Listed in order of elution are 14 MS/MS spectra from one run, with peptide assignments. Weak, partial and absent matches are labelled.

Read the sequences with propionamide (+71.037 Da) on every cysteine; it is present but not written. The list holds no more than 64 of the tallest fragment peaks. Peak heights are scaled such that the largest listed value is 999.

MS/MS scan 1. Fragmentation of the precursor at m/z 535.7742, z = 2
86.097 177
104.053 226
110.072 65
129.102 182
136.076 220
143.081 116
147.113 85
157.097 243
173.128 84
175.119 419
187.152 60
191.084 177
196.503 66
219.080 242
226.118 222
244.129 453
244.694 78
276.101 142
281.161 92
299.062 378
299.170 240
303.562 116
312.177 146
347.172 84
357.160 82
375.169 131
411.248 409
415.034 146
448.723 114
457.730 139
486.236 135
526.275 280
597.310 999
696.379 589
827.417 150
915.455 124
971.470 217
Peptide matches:
* VGSMVADVHR - confident, 99%
Mass error: -0.0 ppm | Intensity explained: 74% | Bond coverage: 9 of 9 | Cleavage: one end was not made by the enzyme
Fragment ions: 597.310: y5, 696.379: y6, 244.129: b3, 175.119: y1, 411.248: y3, 526.275: y4, 157.097: b2, 219.080: SM internal, 104.053: Imm-M, 226.118: b3-18, 971.470: y9, 129.102: a2, 191.084: SM-28 internal, 827.417: y7, 312.177: y2, 276.101: GSM internal, 457.730: y8^2, 486.236: y9^2, 375.169: b4, 448.723: b9^2, 357.160: b4-18, 110.072: Imm-H

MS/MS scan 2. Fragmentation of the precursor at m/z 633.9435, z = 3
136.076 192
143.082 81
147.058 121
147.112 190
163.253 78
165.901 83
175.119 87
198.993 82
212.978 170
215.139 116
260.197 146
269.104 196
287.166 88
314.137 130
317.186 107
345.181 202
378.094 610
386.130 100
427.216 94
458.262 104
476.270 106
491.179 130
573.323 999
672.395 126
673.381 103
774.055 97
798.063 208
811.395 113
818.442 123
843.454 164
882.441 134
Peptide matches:
* DDM[Oxidation]IFEDCGNVPSELK picked at isotope +1 - confident, 99%
Intensity explained: 52% | Bond coverage: 8 of 15 | Taxon: Bos taurus
Fragment ions: 573.323: y5, 378.094: b3, 147.112: y1, 843.454: y8, 260.197: y2, 491.179: b4, 672.395: y6, 476.270: y4, 458.262: y4-18, 427.216: PSEL internal, 287.166: y5^2

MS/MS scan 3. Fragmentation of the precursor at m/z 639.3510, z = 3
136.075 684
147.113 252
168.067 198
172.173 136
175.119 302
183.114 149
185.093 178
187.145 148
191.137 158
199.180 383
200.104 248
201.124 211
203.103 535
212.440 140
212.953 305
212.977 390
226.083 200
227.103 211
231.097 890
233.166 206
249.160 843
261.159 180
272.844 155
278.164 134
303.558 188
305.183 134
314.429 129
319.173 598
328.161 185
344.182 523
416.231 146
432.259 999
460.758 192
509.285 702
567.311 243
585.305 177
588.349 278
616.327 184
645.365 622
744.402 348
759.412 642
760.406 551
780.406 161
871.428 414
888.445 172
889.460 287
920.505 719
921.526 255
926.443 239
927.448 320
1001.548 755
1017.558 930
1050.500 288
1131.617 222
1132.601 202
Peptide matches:
* TELLQAQNPPELYLSAK picked at isotope +1 - likely, 75%
* something unlisted - unlikely, 25%
Fragment ions: 1017.558: y9, 231.097: b2, 920.505: y8, 509.285: y9^2, 136.075: Imm-Y, 203.103: a2, 344.182: b3, 147.113: y1, 567.311: b5-18, 201.124: y2-17, 460.758: y8^2, 328.161: QAQ internal, 305.183: y3

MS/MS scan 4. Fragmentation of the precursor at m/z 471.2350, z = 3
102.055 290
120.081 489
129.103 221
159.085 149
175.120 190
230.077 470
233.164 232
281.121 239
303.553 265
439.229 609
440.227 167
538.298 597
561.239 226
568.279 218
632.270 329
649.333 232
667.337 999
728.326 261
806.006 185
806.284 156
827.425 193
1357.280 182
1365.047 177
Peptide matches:
* N[Deamidated]NIAM[Oxidation]ALEVTYR - probable, 85%
* NN[Deamidated]IAM[Oxidation]ALEVTYR - unlikely, 10%
Same sequence; the site is what is uncertain.
Mass error: +1.3 ppm | Intensity explained: 59% | Bond coverage: 7 of 11
Fragment ions (best match): 667.337: y5, 439.229: y3, 538.298: y4, 230.077: b2, 632.270: b6, 102.055: Imm-E, 728.326: b7-17, 649.333: y5-18, 561.239: b5, 175.120: y1

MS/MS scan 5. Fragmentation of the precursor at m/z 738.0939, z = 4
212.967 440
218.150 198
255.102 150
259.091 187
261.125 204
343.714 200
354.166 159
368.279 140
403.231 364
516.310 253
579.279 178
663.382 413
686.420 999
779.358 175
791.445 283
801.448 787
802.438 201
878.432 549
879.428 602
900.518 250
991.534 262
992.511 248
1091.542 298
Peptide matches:
* M[Oxidation]LTGSGDPKEEEEEEEELVDPLTTVR picked at isotope +1 - possible, 60%
* something unlisted - possible, 40%
Fragment ions: 686.420: y6, 801.448: y7, 900.518: y8, 261.125: b2, 343.714: y6^2

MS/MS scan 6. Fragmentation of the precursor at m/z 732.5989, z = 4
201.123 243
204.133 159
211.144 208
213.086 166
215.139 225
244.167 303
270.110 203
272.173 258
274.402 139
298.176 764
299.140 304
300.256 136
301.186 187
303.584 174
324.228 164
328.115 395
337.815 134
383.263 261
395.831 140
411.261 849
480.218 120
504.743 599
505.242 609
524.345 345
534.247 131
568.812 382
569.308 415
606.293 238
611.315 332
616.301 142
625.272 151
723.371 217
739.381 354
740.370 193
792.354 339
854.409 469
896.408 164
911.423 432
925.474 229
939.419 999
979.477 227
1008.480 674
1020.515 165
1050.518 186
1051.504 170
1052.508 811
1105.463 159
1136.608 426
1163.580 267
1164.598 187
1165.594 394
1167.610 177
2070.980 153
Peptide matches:
* QLENSLNDFGEKWELNPGDGAFYGPK picked at isotope +2 - probable, 85%
* something unlisted - unlikely, 15%
Intensity explained: 27% | Bond coverage: 7 of 25 | Taxon: Bos taurus
Fragment ions: 1008.480: y10, 505.242: y10^2 13C, 504.743: y10^2, 854.409: y8, 911.423: y9, 739.381: y7, 611.315: y5, 244.167: y2, 270.110: PGD internal, 301.186: y3, 896.408: b8-18

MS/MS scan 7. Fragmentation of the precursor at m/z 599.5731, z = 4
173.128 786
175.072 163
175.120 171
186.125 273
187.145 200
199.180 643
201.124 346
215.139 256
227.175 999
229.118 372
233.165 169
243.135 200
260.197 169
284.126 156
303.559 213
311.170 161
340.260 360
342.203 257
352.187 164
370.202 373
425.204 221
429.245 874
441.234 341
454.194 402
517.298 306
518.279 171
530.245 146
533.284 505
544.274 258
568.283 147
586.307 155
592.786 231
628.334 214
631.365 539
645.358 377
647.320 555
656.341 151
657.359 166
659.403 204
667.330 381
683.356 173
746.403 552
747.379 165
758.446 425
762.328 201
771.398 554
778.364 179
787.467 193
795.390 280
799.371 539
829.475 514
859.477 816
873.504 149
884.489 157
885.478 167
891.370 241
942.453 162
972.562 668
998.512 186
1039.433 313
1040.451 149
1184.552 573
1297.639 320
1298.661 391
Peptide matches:
* YALTHPDTVEGLVLINIDPNAK picked at isotope +2 - probable, 90%
Intensity explained: 23% | Bond coverage: 10 of 21 | Taxon: Bos taurus
Fragment ions: 429.245: y4, 1184.552: b11, 771.398: y7, 746.403: b14-18^2, 201.124: y2-17, 1297.639: b12, 544.274: y5, 592.786: b11^2, 998.512: b9, 683.356: b6, 657.359: y6, 884.489: y8, 586.307: b5, 568.283: b5-18

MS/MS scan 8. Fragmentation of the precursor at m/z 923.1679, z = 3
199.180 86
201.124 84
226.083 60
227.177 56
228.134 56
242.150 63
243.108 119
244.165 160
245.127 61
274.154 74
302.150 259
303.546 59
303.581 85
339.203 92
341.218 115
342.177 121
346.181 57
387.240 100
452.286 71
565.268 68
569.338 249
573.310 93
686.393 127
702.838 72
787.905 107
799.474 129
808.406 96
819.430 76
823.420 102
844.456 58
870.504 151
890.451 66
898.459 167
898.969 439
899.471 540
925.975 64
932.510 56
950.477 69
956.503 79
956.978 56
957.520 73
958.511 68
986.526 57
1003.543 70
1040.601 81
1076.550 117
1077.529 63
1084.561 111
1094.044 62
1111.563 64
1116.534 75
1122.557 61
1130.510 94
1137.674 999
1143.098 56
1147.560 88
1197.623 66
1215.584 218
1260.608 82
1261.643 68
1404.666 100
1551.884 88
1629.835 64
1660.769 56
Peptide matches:
* NQVIQM[Oxidation]KEEVPGFIPGLAILQVGNR picked at isotope +1 - probable, 90%
Intensity explained: 43% | Bond coverage: 11 of 24 | Taxon: Bos taurus
Fragment ions: 1137.674: y11, 302.150: PGF internal, 569.338: y11^2, 1215.584: b10, 870.504: y8, 799.474: y7, 686.393: y6, 342.177: b3, 243.108: b2, 341.218: QVI internal, 573.310: y5, 339.203: PGLA internal, 1551.884: y15, 1040.601: y10, 1116.534: b9, 452.286: PGLAI internal, 1629.835: b14, 242.150: GLA internal, 226.083: b2-17, 346.181: y3

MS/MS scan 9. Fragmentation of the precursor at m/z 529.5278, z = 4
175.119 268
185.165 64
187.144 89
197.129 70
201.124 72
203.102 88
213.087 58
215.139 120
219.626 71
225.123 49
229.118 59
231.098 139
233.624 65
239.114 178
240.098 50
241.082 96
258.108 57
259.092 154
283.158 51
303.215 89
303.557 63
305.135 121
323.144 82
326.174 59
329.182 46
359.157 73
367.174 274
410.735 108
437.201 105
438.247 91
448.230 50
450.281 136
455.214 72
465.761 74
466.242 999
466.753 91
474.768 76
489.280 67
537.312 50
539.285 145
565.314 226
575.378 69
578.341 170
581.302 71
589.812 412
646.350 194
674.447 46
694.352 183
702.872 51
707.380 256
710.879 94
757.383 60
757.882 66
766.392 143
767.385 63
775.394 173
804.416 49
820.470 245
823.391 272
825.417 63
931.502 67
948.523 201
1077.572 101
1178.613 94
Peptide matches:
* HTQVVEELTEQLEQFKR picked at isotope +1 - confident, 99%
Intensity explained: 84% | Bond coverage: 15 of 16 | Taxon: Bos taurus
Fragment ions: 466.242: b4, 589.812: y9^2, 367.174: b3, 823.391: b7, 175.119: y1, 707.380: y5, 820.470: y6, 565.314: b5, 948.523: y7, 646.350: y10^2, 694.352: b6, 239.114: b2, 775.394: y12^2, 578.341: y4, 259.092: EE internal, 539.285: y8^2, 766.392: y12-18^2, 231.098: TE internal, 450.281: y3, 215.139: LT internal, 410.735: y6^2, 1077.572: y8, 241.082: EE-18 internal, 710.879: y11^2, 1178.613: y9, 438.247: a4, 187.144: LT-28 internal, 303.215: y2, 203.102: TE-28 internal, 474.768: y7^2, 465.761: y7-18^2, 359.157: TEQ internal, 201.124: VE-28 internal, 581.302: y9-17^2, 197.129: LT-18 internal, 931.502: y7-17, 233.624: b4^2, 229.118: VE internal, 213.087: TE-18 internal, 258.108: EQ internal, 283.158: b5^2, 240.098: EQ-18 internal, 448.230: b4-18, 537.312: a5, 329.182: TQV internal

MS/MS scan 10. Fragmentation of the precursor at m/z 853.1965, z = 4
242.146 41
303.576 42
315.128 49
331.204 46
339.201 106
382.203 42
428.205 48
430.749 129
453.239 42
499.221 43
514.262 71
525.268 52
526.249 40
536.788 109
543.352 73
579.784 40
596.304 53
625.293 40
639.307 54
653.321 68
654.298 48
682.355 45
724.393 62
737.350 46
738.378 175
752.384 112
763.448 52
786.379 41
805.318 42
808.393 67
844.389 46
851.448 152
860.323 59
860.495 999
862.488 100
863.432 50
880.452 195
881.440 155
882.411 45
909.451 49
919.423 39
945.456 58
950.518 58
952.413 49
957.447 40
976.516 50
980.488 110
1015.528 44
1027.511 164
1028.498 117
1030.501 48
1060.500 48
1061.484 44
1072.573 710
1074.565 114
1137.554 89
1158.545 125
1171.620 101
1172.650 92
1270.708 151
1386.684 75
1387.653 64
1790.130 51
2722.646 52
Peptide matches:
* ALQDPNVAAFMVEPIQGEAGVVVPDPGYLVGVR picked at isotope +2 - probable, 85%
* something unlisted - unlikely, 15%
Intensity explained: 57% | Bond coverage: 15 of 32 | Taxon: Bos taurus
Fragment ions: 860.495: y8, 1072.573: y10, 880.452: b9, 738.378: b7, 1027.511: b10, 1270.708: y12, 430.749: y8^2, 1158.545: b11, 536.788: y10^2, 339.201: PIQ internal, 1171.620: y11, 1386.684: b13, 543.352: y5, 639.307: b6, 596.304: PIQGEA internal, 763.448: y7, 525.268: b5, 863.432: b9-17, 315.128: QGE internal, 428.205: b4, 331.204: y3

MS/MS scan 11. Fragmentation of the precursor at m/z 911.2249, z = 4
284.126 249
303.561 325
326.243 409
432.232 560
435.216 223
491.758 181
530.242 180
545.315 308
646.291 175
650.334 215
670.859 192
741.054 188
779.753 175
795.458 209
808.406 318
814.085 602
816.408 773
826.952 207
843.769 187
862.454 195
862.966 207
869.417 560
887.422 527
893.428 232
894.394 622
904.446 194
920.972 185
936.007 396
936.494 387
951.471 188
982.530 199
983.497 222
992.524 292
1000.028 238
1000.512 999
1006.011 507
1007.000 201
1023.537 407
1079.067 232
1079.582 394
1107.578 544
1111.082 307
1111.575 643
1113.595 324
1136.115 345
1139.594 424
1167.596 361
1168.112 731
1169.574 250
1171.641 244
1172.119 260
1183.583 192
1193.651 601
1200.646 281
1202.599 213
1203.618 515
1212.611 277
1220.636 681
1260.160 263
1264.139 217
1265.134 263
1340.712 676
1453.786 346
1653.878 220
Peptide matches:
* LPSGLGCSTILSPEGSAQFAAQIFGLNNHLIWAR picked at isotope +2 - confident, 99%
Intensity explained: 42% | Bond coverage: 17 of 33 | Taxon: Bos taurus
Fragment ions: 1000.512: b10, 1220.636: y22^2, 1340.712: y11, 814.085: y22^3, 1193.651: y10, 432.232: y3, 869.417: b9-18, 1107.578: y20^2, 887.422: b9, 1023.537: y8, 936.007: y16^2, 1453.786: y12, 1113.595: b11, 545.315: y4, 1200.646: b12, 1172.119: y21^2, 1000.028: y17^2, 1079.067: y19^2, 1264.139: y23^2, 795.458: y6, 826.952: y14^2, 670.859: y11^2

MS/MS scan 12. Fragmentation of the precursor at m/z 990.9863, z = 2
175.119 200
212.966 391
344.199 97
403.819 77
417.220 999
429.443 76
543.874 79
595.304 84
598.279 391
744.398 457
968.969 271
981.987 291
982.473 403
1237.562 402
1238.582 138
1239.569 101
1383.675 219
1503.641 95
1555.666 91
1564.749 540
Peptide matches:
* LTFVDFLTYDVLDQNR and a sodium ion in place of a proton (+21.982 Da), position not fixed by the fragments - possible, 40%
* something unlisted - possible, 60%
Fragment ions: 417.220: y3, 1564.749: b13, 744.398: y6, 982.473: parent-17^2, 1237.562: b10, 598.279: b5, 981.987: parent-18^2, 1383.675: y11, 175.119: y1, 344.199: b3-18

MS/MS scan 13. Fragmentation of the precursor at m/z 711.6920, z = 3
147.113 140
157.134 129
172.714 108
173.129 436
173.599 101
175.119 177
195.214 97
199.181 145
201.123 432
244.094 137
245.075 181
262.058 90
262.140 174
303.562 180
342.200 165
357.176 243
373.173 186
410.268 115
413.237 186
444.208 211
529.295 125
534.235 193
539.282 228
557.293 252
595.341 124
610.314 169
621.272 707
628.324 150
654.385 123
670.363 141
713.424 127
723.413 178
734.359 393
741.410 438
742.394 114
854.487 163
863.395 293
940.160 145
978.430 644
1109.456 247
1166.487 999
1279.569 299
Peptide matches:
* SLQDIIAILGMDELSE[Methyl]EDK - likely, 75%
* SLQDIIAILGMDELSEE[Methyl]DK - unlikely, 15%
Same sequence; the site is what is uncertain.
Fragment ions (best match): 1166.487: y10, 621.272: y5, 978.430: y8, 741.410: b7, 173.129: a2, 201.123: b2, 734.359: y6, 1279.569: y11, 863.395: y7, 557.293: b5, 1109.456: y9, 357.176: LQD internal, 539.282: b5-18, 444.208: b4, 534.235: y4, 413.237: DIIA internal, 373.173: y3-18, 245.075: DE internal, 723.413: b7-18, 262.140: y2, 342.200: DII internal, 854.487: b8, 147.113: y1, 244.094: QD internal, 529.295: a5

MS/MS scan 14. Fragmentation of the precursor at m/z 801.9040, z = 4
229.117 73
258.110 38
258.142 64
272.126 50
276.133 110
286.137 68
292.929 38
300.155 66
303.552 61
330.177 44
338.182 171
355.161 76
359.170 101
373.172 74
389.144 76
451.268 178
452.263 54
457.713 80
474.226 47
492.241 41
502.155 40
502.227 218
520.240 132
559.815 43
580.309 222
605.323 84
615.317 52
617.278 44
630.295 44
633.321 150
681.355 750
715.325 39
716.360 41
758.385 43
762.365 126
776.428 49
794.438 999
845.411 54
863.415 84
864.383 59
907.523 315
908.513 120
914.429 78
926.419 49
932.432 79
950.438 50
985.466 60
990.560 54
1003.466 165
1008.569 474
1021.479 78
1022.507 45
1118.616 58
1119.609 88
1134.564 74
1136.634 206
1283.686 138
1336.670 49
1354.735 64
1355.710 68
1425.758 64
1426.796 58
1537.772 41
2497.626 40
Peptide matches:
* N[Deamidated]GLSFIETSALDSTNVEAAFQTILTEIYR - confident, 98%
Mass error: -0.2 ppm | Intensity explained: 79% | Bond coverage: 20 of 28 | Taxon: Bos taurus
Fragment ions: 794.438: y6, 681.355: y5, 1008.569: y8, 907.523: y7, 580.309: y4, 502.227: b5-18, 1136.634: y9, 451.268: y3, 338.182: y2, 1003.466: b10-18, 633.321: b6, 1283.686: y10, 520.240: b5, 762.365: b7, 276.133: FQ internal, 1119.609: y9-17, 863.415: b8, 932.432: b9-18, 1021.479: b10, 355.161: b4-18, 1134.564: b11, 373.172: b4, 229.117: LD internal, 286.137: b3, 300.155: ALD internal, 1425.758: y12, 258.142: a3, 1354.735: y11, 1118.616: y9-18, 845.411: b8-18, 990.560: y8-18, 615.317: b6-18, 272.126: EAA internal, 950.438: b9, 776.428: y6-18, 559.815: y9-18^2, 1537.772: y13-17, 492.241: a5

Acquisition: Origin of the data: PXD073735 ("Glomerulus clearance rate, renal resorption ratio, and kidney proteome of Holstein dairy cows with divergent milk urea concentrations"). Derived from Bos taurus. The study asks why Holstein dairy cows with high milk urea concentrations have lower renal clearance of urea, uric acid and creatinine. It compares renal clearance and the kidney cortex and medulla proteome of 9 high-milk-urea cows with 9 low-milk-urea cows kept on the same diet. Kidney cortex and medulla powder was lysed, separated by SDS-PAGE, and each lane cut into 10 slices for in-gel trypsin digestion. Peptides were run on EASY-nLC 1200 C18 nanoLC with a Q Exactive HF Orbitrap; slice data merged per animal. Sample details: strain: German Holstein; material: kidney cortex and medulla; medium: total mixed ration, 15% crude protein. Digestion protease: trypsin. Acquisition instrument: Q Exactive HF.